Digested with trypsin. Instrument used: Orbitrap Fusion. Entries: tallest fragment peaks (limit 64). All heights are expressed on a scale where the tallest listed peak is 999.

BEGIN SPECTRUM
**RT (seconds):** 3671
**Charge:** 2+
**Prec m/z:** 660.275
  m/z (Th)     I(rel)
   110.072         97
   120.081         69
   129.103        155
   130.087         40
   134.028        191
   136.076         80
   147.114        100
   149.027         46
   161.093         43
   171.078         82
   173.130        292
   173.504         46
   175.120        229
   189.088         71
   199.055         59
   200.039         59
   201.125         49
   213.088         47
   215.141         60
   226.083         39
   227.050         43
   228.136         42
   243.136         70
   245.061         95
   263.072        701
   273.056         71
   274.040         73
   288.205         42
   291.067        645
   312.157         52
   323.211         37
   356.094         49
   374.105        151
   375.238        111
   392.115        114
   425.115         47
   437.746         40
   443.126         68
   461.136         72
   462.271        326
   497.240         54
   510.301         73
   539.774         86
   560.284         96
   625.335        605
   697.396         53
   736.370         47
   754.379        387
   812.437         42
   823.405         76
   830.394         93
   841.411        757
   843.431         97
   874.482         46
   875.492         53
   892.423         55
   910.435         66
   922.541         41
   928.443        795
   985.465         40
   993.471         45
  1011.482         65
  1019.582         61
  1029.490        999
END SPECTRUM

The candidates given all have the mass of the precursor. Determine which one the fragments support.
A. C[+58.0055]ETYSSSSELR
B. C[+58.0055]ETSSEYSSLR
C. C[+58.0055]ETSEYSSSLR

The answer is B. A count of matched b and y ions gives 6 for A, 11 for B and 9 for C.

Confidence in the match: 99%
Assignments: a1 = 134.028 | imm. Y = 136.076 | int. TS-CO = 161.093 | int. TS-H2O = 171.078 | int. SL-CO = 173.130 | y1 = 175.120 | int. TS = 189.088 | int. SL = 201.125 | a2 = 263.072 | b2-H2O = 273.056 | y2 = 288.205 | b2 = 291.067 | b3-H2O = 374.105 | y3 = 375.238 | b3 = 392.115 | b4-H2O = 461.136 | y4 = 462.271 | y5 = 625.335 | y6-H2O = 736.370 | y6 = 754.379 | y7-H2O = 823.405 | y7 = 841.411 | y8-H2O = 910.435 | y8 = 928.443 | y9-H2O = 1011.482 | y9 = 1029.490